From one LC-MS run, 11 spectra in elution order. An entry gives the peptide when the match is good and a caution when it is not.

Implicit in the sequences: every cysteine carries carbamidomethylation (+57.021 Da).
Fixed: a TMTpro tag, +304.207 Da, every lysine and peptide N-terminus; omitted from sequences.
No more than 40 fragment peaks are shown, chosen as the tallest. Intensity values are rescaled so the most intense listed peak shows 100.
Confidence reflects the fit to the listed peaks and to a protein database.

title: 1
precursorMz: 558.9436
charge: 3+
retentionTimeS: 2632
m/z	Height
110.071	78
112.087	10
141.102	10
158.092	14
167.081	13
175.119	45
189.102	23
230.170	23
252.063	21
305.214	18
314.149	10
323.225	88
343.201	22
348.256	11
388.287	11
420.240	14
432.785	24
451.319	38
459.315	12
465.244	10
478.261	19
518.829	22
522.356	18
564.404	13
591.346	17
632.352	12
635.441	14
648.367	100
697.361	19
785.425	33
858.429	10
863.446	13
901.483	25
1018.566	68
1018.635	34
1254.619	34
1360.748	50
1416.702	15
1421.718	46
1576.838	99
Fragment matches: [(175.119, "y1"), (478.261, "y4"), (591.346, "y5"), (648.367, "y6"), (785.425, "y7"), (158.092, "y1-NH3"), (465.244, "b6-H3PO4(2+)"), (110.071, "imm H"), (112.087, "imm R-NH3"), (305.214, "cleaved tag")]
First choice: SFPSS(ph)HGLTTTR
Posterior probability: 40%
Alternative assignments: S(ph)FPSSHGLTTTR [25%]; SFPS(ph)SHGLTTTR [25%]
Positional isomers that this scan does not fully resolve.
Taxon: Rattus norvegicus

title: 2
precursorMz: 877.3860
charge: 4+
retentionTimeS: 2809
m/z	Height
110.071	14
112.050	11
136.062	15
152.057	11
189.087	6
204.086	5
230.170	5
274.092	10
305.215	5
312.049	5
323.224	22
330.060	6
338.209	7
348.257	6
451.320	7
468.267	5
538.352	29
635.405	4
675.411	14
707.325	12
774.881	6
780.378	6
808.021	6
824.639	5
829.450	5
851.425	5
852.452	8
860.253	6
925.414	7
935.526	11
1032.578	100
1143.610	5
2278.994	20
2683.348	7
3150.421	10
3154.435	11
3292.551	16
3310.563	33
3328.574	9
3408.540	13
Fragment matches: [(451.320, "y1"), (538.352, "y2"), (675.411, "y3"), (338.209, "y3(2+)"), (935.526, "y5"), (468.267, "y5(2+)"), (1032.578, "y6"), (1143.610, "y7-H2O"), (110.071, "imm H"), (305.215, "cleaved tag")]
First choice: DTDSTGS(ph)PDRDGMQPS(ph)PHEPPYHSK
Posterior probability: 20%
Alternative assignments: DTDS(ph)TGSPDRDGMQPS(ph)PHEPPYHSK [10%]; DTDS(ph)TGS(ph)PDRDGMQPSPHEPPYHSK [5%]; DT(ph)DSTGSPDRDGMQPS(ph)PHEPPYHSK [5%]; none of these [60%]
Positional isomers that this scan does not fully resolve.

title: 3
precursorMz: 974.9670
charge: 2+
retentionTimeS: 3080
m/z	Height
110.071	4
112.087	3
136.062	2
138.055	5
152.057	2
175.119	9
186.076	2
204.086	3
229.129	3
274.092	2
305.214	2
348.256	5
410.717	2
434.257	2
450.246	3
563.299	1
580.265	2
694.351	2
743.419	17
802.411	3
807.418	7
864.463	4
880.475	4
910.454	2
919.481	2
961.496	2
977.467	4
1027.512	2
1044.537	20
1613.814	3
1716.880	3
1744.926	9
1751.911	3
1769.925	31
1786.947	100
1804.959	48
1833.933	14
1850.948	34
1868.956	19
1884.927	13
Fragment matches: [(175.119, "y1"), (450.246, "y3"), (807.418, "y6"), (434.257, "b1"), (563.299, "b2"), (961.496, "b5"), (743.419, "y6-CH4SO"), (1044.537, "b6-H3PO4"), (112.087, "imm R-NH3"), (305.214, "cleaved tag")]
First choice: EEQNRT(ph)PLM(ox)FQR
Posterior probability: 90%
Intensity explained: 17%
Backbone bonds with an ion: 6 of 11

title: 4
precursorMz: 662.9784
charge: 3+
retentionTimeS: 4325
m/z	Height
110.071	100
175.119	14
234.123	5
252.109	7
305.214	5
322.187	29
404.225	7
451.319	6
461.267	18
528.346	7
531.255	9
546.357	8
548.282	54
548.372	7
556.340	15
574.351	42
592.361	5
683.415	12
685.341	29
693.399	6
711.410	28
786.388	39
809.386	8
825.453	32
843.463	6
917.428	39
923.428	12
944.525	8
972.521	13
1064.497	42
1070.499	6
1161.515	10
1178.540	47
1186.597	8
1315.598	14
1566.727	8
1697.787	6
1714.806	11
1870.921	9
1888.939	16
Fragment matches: [(175.119, "y1"), (322.187, "y2"), (548.282, "y4"), (685.341, "y5"), (786.388, "y6"), (917.428, "y7"), (1064.497, "y8"), (1178.540, "y9"), (1315.598, "y10"), (809.386, "b4"), (923.428, "b5"), (1070.499, "b6"), (1161.515, "y9-NH3"), (461.267, "b2-H3PO4"), (574.351, "b3-H3PO4"), (711.410, "b4-H3PO4"), (825.453, "b5-H3PO4"), (972.521, "b6-H3PO4"), (252.109, "int(HN)"), (110.071, "imm H"), (305.214, "cleaved tag")]
First choice: SS(ph)IHNFMTHPEFR
Posterior probability: 55%
Alternative assignments: S(ph)SIHNFMTHPEFR [40%]
Positional isomers that this scan does not fully resolve.
Taxon: Rattus norvegicus

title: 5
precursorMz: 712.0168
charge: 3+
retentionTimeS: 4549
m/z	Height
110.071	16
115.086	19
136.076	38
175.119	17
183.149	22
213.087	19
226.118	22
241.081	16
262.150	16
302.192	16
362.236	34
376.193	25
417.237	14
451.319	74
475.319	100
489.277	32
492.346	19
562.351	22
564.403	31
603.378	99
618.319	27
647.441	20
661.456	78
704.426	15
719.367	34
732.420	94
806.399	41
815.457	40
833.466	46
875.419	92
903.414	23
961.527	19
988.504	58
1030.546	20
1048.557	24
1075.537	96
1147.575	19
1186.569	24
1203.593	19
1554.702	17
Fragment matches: [(175.119, "y1"), (262.150, "y2"), (376.193, "y3"), (489.277, "y4"), (618.319, "y5"), (719.367, "y6"), (806.399, "y7"), (362.236, "b1"), (475.319, "b2"), (603.378, "b3"), (732.420, "b4"), (833.466, "b5"), (961.527, "b6"), (1048.557, "b7"), (875.419, "y8-H3PO4"), (988.504, "y9-H3PO4"), (1075.537, "y10-H3PO4"), (1203.593, "y11-H3PO4"), (815.457, "b5-H2O"), (1030.546, "b7-H2O"), (704.426, "a4")]
First choice: GLQETQSLS(ph)STELNSR
Posterior probability: 95%
Intensity explained: 65%
Backbone bonds with an ion: 14 of 15

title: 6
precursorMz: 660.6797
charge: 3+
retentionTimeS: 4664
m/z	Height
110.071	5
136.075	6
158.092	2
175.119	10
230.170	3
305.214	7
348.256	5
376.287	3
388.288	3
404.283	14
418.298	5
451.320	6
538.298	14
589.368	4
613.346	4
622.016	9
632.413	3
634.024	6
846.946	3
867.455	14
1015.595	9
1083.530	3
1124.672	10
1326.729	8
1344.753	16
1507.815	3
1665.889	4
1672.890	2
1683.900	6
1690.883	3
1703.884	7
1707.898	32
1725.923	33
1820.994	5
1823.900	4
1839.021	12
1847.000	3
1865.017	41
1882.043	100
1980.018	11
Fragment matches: [(175.119, "y1"), (538.298, "y4"), (867.455, "y7"), (1083.530, "y9"), (158.092, "y1-NH3"), (1015.595, "b6-H3PO4"), (1344.753, "b9-H3PO4"), (1507.815, "b10-H3PO4"), (1980.018, "precursor"), (136.075, "imm Y"), (305.214, "cleaved tag")]
First choice: RLS(ph)RTDLTDYLSR
Posterior probability: 80%
Alternative assignments: RLSRT(ph)DLTDYLSR [5%]
Positional isomers that this scan does not fully resolve.
Taxon: Rattus norvegicus

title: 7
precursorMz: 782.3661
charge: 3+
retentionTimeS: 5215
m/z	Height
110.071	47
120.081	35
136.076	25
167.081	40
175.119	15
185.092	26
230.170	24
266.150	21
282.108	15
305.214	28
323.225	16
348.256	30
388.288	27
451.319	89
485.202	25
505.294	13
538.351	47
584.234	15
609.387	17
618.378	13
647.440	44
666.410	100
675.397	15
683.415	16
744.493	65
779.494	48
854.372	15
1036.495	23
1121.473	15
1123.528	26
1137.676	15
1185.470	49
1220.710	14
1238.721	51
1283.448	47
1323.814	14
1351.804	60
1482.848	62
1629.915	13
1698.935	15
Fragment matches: [(451.319, "y1"), (538.351, "y2"), (609.387, "y3"), (666.410, "y4"), (779.494, "y5"), (1283.448, "b8"), (854.372, "b5-H3PO4"), (1185.470, "b8-H3PO4"), (305.214, "cleaved tag")]
First choice: M(ox)SDS(ph)MDTDPSVLGASK
Posterior probability: 40%
Alternative assignments: M(ox)S(ph)DSMDTDPSVLGASK [30%]; MSDS(ph)M(ox)DTDPSVLGASK [20%]
Positional isomers that this scan does not fully resolve.
Taxon: Rattus norvegicus

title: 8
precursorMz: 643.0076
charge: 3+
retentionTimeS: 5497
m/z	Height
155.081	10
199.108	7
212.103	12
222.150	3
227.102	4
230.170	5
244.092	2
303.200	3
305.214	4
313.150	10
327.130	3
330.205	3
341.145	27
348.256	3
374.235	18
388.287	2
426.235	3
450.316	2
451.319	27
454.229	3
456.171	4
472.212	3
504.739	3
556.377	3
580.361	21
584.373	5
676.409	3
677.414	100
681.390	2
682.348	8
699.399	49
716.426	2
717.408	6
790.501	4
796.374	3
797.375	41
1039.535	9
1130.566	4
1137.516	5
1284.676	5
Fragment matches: [(451.319, "y1"), (580.361, "y2"), (677.414, "y3"), (790.501, "y4"), (472.212, "b1"), (682.348, "b3"), (797.375, "b4"), (1137.516, "b8"), (330.205, "y3-H2O(2+)"), (584.373, "b3-H3PO4"), (699.399, "b4-H3PO4"), (1039.535, "b8-H3PO4"), (155.081, "int(PG)"), (199.108, "int(PE-CO)"), (212.103, "int(PGG)"), (227.102, "int(PE)"), (244.092, "int(GGE)"), (327.130, "int(DPGG)"), (341.145, "int(PGGE)"), (454.229, "int(PGGEL)"), (305.214, "cleaved tag")]
First choice: S(ph)PLDPGGELPEK
Posterior probability: 99%
Intensity explained: 81%
Backbone bonds with an ion: 7 of 11

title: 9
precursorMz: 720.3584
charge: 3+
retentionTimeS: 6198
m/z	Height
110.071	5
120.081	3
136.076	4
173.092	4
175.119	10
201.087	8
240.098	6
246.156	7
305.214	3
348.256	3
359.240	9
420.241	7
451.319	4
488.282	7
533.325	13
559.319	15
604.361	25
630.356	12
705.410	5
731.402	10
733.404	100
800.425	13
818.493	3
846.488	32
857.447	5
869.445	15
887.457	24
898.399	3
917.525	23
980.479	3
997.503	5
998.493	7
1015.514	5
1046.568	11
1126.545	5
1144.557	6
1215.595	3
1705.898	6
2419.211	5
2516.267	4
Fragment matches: [(175.119, "y1"), (246.156, "y2"), (359.240, "y3"), (488.282, "y4"), (559.319, "y5"), (630.356, "y6"), (731.402, "y7"), (898.399, "y8"), (420.241, "b1"), (533.325, "b2"), (604.361, "b3"), (733.404, "b4"), (846.488, "b5"), (917.525, "b6"), (1046.568, "b7"), (800.425, "y8-H3PO4"), (887.457, "y9-H3PO4"), (1015.514, "y10-H3PO4"), (1144.557, "y11-H3PO4"), (1215.595, "y12-H3PO4"), (705.410, "a4"), (818.493, "a5"), (173.092, "int(TA)"), (201.087, "int(AE)"), (305.214, "cleaved tag")]
First choice: DLAELAEQSS(ph)TAAELAR
Posterior probability: 95%
Intensity explained: 82%
Backbone bonds with an ion: 15 of 16

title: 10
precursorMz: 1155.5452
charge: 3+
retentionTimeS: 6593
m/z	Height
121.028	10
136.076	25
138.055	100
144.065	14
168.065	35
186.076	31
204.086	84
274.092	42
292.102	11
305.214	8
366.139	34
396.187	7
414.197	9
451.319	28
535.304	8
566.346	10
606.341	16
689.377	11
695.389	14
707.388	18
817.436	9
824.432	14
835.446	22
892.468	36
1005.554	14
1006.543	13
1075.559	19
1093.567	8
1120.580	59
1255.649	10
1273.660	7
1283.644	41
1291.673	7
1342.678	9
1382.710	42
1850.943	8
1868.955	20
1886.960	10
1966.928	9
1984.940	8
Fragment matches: [(451.319, "y1"), (566.346, "y2"), (695.389, "y3"), (824.432, "y4"), (535.304, "b2"), (606.341, "b3"), (707.388, "b4"), (835.446, "b5"), (892.468, "b6"), (1005.554, "b7"), (1120.580, "b8"), (1283.644, "b9"), (1382.710, "b10"), (1006.543, "y6-H3PO4"), (1093.567, "y7-H3PO4"), (1291.673, "y9-H3PO4"), (1984.940, "y16-H3PO4"), (689.377, "b4-H2O"), (817.436, "b5-H2O"), (1255.649, "a9"), (414.197, "int(QGLD)"), (136.076, "imm Y"), (305.214, "cleaved tag")]
First choice: TEATQGLDYVPSAGTIS(ph)PTSS(ph)LEEDK
Posterior probability: 70%
Alternative assignments: TEATQGLDYVPS(ph)AGTISPTSS(ph)LEEDK [10%]; TEATQGLDYVPSAGTIS(ph)PTS(ph)SLEEDK [5%]; TEATQGLDYVPSAGT(ph)ISPTSS(ph)LEEDK [5%]
Positional isomers that this scan does not fully resolve.

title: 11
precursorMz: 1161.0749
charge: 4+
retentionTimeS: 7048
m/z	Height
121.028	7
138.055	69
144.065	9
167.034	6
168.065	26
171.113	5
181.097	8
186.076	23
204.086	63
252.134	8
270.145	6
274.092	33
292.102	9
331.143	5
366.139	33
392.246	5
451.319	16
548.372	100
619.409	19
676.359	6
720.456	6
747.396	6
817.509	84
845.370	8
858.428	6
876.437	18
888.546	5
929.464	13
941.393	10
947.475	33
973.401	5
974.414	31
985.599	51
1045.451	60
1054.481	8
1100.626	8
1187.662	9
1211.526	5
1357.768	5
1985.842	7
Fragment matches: [(451.319, "y1"), (548.372, "y2"), (619.409, "y3"), (720.456, "y4"), (817.509, "y5"), (888.546, "y6"), (985.599, "y7"), (1100.626, "y8"), (1187.662, "y9"), (1357.768, "y11"), (392.246, "b1"), (845.370, "b5"), (974.414, "b6"), (1045.451, "b7"), (1985.842, "b17"), (676.359, "b4-H3PO4"), (747.396, "b5-H3PO4"), (876.437, "b6-H3PO4"), (947.475, "b7-H3PO4"), (1211.526, "b9-H2O"), (171.113, "int(LG)"), (252.134, "int(APT-H2O)"), (270.145, "int(APT)"), (331.143, "int(CLG)")]
First choice: SSS(ph)QAEAPSGPDSTNNALSLLDEELLCLGLSDPAPTAPK
Posterior probability: 50%
Alternative assignments: SS(ph)SQAEAPSGPDSTNNALSLLDEELLCLGLSDPAPTAPK [35%]
Positional isomers that this scan does not fully resolve.
Taxon: Rattus norvegicus

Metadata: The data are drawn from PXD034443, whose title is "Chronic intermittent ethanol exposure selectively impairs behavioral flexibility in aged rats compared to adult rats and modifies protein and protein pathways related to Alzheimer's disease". Sample from Rattus norvegicus. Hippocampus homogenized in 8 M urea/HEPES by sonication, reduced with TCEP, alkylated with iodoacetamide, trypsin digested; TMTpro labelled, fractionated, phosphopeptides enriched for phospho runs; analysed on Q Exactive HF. Conditions of this sample: material: hippocampus; time: aged (70 weeks old at start); extract: phosphopeptide enrichment; tmt mix: ethanol gavage and water gavage rats; fraction: 4. Peptides were generated by digestion with trypsin. For these measurements the instrument was Q Exactive HF.